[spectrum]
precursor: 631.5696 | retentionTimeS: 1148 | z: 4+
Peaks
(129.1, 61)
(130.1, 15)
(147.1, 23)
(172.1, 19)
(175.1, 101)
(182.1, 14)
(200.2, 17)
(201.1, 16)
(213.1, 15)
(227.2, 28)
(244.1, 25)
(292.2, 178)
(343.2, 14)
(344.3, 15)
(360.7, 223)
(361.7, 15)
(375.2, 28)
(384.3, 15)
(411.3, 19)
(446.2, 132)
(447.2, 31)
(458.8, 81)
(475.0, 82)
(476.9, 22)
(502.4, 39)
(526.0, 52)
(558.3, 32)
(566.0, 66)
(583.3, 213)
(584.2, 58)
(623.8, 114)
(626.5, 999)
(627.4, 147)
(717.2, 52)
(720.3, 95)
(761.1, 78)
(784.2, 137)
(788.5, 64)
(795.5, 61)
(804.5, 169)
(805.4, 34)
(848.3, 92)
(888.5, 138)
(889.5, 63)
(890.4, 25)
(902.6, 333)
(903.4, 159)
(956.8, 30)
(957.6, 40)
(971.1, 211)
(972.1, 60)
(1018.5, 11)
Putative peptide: SRLSYAGGRPPSYAGSPVHHAAER (0.90)
Elemental formula: C109H167N37O33
Calculated monoisotopic mass: 2522.2527 Da
Explained intensity: 46%
Bond coverage: 9 of 23
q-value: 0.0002
Source protein: SRC kinase signaling inhibitor 1 (Srcin1, Q9QWI6)
Residues: 396-419
Neutral mass: 2522.249 Da
Residues whose order the peaks leave open: S1-R2, L3-R9, P10-G15, P17-V18, A22-E23
Peak annotations:
175.1: y1
227.2: b2-NH3
244.1: b2
292.2: y5++
360.7: y6++
375.2: y3
446.2: y4
447.2: y4 13C
458.8: y8++
475.0: b9++
502.4: y9++
526.0: y15+++
583.3: y5
584.2: y5 13C
720.3: y6
788.5: y15++
795.5: b16-H2O++
804.5: b16++
902.6: b18++
971.1: b19++

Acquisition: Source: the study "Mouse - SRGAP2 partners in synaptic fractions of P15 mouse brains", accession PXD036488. The sample was sourced from Mus musculus. Sample conditions: strain: Swiss; material: brain synaptic membrane fraction; time: postnatal day 15; extract: co-immunoprecipitation, on-bead tryptic digest. Proteolysis: trypsin. Setup: Orbitrap Fusion, HCD. Fragments were measured at unit resolution, so match them within 0.5 m/z.